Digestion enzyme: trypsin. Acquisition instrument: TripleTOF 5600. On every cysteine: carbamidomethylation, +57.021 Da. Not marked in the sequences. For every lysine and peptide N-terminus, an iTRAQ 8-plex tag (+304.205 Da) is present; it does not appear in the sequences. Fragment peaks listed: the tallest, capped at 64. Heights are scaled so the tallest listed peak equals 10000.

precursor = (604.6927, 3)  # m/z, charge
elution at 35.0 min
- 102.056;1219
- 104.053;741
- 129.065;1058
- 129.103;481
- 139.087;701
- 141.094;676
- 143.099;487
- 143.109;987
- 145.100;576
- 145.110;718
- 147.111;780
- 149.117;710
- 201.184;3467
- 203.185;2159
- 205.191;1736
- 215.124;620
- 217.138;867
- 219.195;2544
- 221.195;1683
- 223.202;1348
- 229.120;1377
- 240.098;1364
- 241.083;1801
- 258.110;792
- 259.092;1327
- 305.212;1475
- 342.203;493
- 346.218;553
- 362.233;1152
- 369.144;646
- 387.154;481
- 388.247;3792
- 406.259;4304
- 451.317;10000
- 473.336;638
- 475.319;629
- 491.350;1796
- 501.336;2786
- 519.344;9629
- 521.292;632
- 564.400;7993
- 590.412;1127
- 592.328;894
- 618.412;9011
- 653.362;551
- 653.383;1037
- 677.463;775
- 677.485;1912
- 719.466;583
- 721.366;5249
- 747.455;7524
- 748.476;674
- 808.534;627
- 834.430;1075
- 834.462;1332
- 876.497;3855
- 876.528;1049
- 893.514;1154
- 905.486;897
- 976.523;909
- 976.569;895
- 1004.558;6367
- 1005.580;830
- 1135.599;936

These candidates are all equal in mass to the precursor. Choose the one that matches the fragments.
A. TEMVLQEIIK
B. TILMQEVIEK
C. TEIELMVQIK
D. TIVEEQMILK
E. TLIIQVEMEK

D fits best. Compare the matched b and y ions: 5 for A, 3 for B, 3 for C, 10 for D and 3 for E.

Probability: 99%
Fragment ions: 102.056 -> E immonium, 104.053 -> M immonium, 229.120 -> int VE, 240.098 -> int EQ-H2O, 241.083 -> int EE-H2O, 258.110 -> int EQ, 259.092 -> int EE, 305.212 -> cleaved tag, 342.203 -> int IVE, 387.154 -> int EEQ, 406.259 -> b1, 451.317 -> y1, 491.350 -> a2, 501.336 -> b2-H2O, 519.344 -> b2, 564.400 -> y2, 590.412 -> a3, 618.412 -> b3, 677.485 -> y3, 747.455 -> b4, 876.497 -> b5, 1004.558 -> b6, 1135.599 -> b7